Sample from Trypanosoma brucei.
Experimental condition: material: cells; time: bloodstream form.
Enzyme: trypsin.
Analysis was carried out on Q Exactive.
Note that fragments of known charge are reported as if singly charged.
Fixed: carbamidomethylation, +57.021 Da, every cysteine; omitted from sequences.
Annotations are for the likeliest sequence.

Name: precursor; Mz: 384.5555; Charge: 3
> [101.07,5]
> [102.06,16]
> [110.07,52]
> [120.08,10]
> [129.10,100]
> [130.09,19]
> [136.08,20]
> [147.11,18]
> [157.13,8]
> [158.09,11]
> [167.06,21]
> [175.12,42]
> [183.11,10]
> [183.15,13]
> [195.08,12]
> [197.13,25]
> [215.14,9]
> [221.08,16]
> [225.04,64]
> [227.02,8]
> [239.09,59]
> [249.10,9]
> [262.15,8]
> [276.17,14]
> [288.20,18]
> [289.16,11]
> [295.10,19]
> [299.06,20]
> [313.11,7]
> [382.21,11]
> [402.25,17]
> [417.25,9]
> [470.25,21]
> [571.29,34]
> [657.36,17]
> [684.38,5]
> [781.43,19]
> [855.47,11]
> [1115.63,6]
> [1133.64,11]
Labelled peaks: imm(H) (110.07); y1 (175.12); y5 (571.29); y4 (470.25); y7 (781.43); a1 (102.06); y2 (276.17); y1-NH3 (158.09); y7-H2O^2+ (382.21); a2 (215.14); y6 (684.38)
Interpretation: ELKPLTGHTR
Match confidence: firm, 99%
Modified residues: none
Precursor mass error: -1.0 ppm
Share of listed intensity explained: 29%
Cleavages seen: 6 of 9
Protein's organism: Trypanosoma brucei